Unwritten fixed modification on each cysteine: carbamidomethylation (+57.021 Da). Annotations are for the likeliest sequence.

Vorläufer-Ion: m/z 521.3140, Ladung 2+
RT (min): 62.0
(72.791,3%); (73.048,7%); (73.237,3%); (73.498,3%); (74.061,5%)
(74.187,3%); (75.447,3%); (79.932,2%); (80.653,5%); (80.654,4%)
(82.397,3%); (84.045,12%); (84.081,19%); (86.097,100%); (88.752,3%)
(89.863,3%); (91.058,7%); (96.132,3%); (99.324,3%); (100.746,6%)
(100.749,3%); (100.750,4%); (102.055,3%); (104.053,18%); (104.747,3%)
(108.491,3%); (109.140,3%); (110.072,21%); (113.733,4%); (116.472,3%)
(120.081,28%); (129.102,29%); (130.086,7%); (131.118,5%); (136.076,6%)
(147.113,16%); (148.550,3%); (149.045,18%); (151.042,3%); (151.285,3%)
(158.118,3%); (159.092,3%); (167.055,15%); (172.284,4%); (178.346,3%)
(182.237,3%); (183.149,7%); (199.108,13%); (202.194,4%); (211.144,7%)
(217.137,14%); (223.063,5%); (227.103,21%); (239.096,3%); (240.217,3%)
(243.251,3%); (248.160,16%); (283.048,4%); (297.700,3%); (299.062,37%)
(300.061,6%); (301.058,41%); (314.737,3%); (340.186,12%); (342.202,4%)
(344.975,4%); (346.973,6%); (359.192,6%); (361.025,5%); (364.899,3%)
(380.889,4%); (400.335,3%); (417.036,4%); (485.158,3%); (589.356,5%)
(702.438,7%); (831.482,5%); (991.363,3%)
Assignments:
mz,ion
147.113,y1
248.160,y2
589.356,y5
702.438,y6
831.482,y7
211.144,b2
340.186,b3
129.102,y1-H2O
130.086,y1-NH3
359.192,y3-H2O
183.149,a2
342.202,int IVE
74.061,T immonium
84.045,E-H2O immonium
84.081,K-NH3 immonium
86.097,L/I immonium
102.055,E immonium
Leading candidate: LPEIIVETK, probability 99%
Modified residues: none; Elemental formula: C48H84N10O15; Mass error: +1.6 ppm; Explained intensity: 38%; Bond coverage: 5 of 8; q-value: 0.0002; Precursor neutral mass: 1040.613 Da

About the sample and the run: Protease: trypsin. The data come from Q Exactive.